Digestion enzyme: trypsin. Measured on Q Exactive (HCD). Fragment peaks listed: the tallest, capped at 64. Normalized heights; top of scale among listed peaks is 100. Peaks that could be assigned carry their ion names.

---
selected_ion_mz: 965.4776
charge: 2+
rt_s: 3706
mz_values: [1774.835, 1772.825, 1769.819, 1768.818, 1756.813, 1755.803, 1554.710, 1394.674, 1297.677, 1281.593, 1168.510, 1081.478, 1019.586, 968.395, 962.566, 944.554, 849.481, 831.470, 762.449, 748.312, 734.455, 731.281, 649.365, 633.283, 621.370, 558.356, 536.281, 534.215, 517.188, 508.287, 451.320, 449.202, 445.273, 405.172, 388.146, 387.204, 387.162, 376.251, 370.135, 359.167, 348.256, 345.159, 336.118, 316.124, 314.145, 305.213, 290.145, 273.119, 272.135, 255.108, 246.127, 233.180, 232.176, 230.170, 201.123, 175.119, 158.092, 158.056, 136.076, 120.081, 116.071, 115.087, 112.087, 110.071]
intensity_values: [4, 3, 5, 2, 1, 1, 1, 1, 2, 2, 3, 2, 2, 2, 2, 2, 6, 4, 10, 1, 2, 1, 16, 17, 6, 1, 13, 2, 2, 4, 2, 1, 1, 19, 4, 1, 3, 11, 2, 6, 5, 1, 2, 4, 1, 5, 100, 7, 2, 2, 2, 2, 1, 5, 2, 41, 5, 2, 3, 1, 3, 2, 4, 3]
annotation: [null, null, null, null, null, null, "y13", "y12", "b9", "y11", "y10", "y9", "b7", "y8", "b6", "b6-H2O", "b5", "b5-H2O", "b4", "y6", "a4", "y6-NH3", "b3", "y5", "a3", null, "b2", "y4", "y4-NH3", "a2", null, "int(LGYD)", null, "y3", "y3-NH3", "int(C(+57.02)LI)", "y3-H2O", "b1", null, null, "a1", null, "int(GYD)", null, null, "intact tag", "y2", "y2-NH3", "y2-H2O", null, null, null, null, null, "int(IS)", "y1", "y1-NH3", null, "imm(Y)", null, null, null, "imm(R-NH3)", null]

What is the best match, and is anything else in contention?
(+304.21)-AC(+57.02)LISLGYDVEN(+0.98)DR
Conf.: almost certain

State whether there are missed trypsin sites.
Missed sites: 0.